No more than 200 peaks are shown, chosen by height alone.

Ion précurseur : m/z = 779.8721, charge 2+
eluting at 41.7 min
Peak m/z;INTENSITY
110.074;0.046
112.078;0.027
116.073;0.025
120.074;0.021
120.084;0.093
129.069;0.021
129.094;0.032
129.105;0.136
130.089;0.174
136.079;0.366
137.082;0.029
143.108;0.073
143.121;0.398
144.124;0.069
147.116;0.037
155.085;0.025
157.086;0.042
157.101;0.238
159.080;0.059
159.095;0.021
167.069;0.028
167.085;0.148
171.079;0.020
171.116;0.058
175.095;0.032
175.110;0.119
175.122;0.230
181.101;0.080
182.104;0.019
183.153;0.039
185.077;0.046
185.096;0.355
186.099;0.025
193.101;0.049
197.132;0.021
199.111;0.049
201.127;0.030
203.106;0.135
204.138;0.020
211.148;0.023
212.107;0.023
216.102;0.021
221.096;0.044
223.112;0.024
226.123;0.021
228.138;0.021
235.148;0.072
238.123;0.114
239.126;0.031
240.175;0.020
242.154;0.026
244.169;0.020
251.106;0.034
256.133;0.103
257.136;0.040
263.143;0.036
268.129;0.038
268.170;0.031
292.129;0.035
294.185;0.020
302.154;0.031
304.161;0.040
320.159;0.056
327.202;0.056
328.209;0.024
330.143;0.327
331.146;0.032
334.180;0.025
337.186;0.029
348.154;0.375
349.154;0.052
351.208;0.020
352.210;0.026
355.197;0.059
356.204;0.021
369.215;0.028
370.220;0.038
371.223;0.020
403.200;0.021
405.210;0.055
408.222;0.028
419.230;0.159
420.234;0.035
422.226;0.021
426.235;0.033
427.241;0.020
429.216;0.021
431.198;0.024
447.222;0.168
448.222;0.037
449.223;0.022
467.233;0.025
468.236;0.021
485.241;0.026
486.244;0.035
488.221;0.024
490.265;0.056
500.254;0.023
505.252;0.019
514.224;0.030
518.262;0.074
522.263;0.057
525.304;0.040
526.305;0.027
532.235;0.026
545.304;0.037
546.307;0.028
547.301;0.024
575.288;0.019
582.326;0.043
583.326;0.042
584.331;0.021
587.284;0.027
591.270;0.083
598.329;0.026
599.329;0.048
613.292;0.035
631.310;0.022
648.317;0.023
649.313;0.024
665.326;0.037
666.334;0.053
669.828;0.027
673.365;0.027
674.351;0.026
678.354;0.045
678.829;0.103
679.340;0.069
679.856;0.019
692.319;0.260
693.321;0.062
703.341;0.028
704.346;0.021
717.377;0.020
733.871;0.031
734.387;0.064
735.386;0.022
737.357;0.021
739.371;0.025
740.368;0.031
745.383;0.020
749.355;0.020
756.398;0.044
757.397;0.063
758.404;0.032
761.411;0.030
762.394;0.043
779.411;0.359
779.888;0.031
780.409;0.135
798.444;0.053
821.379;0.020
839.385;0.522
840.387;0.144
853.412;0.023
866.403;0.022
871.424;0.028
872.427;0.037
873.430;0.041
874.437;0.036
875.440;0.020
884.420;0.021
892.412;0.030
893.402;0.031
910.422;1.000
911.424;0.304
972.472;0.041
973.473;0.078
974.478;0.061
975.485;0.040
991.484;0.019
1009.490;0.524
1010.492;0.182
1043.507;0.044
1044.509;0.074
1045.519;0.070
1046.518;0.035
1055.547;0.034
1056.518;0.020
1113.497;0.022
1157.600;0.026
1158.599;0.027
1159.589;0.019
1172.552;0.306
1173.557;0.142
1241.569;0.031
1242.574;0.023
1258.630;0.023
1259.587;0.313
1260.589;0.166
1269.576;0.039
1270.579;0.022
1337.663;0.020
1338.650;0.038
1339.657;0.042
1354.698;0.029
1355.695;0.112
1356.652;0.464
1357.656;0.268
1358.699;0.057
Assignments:
- 175.122: y1 +R
- 304.161: y2 +E
- 405.210: y3 +T
- 591.270: y4 +E[+57.0215]
- 692.319: y5 +T
- 839.385: y6 +F
- 910.422: y7 +A
- 1009.490: y8 +V
- 505.252: y8++
- 1172.552: y9 +Y
- 1259.587: y10 +S
- 1356.652: y11 +P
- 678.829: y11++
- 203.106: b2 +TT
- 649.313: b6
- 821.379: y6-H2O
- 892.412: y7-H2O
- 893.402: y7-NH3
- 991.484: y8-H2O
- 1241.569: y10-H2O
- 1338.650: y11-H2O
- 669.828: y11-H2O++
- 532.235: b5-H2O
- 631.310: b6-H2O
- 175.110: a2
- 320.159: int. AFT
- 330.143: int. PSY-H2O
- 348.154: int. PSY
- 419.230: int. VAFT
- 447.222: int. PSYV
- 518.262: int. PSYVA
- 665.326: int. PSYVAF
- 120.084: imm F
- 136.079: imm Y
- 137.082: imm Y isotope
- 331.146: int. PSY-H2O isotope
- 349.154: int. PSY isotope
- 420.234: int. VAFT isotope
- 448.222: int. PSYV isotope
- 449.223: int. PSYV 2nd isotope
- 693.321: y5 isotope
- 840.387: y6 isotope
- 911.424: y7 isotope
- 1010.492: y8 isotope
- 1173.557: y9 isotope
- 1242.574: y10-H2O isotope
- 1260.589: y10 isotope
- 1339.657: y11-H2O isotope
- 1357.656: y11 isotope
Candidate: TTPSYVAFTE[+57.0215]TER - fairly confident
Modified residues: carbamidomethylation on E10 | Molecular formula: C68H103N17O25 | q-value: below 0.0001 | Neutral mass: 1557.730 Da | Order not fixed by the main ion series: none

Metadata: Origin (species): Phaeodactylum tricornutum. Sample details: material: cells. Protein cleavage by trypsin. Acquisition was done on Q Exactive Plus.